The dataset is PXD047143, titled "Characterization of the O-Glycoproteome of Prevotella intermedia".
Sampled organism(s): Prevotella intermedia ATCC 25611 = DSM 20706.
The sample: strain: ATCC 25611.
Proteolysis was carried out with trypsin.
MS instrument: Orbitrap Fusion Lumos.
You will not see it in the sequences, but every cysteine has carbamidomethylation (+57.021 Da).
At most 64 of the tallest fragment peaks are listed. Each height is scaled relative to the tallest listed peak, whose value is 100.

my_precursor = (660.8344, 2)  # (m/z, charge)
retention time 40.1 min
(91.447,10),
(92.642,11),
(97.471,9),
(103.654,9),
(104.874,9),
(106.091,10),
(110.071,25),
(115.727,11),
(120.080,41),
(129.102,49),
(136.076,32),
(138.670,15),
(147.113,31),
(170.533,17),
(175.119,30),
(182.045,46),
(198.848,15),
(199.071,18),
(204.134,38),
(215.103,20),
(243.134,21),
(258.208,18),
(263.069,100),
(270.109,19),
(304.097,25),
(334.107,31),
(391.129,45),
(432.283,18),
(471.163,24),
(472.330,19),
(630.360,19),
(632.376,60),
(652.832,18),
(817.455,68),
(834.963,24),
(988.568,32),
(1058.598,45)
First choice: DM[Oxidation]AGIGQPAFLGK
P(correct): 99%
Mods: oxidation on M2
Calculated mass: 1319.6544 Da
Precursor error: -0.1 ppm
Explained intensity: 53%
Backbone bonds with an ion: 7 of 12
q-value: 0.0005
Residues whose order the peaks leave open: D1-M2, G6-Q7, P8-L11
Peaks accounted for:
b2 263.069
y8 817.455
y6 632.376
y1-H2O 129.102
b4 391.129
y11 1058.598
F immonium 120.080
y2 204.134
y1 147.113
b3 334.107
b3-CH4SO 270.109
b2-CH4SO 199.071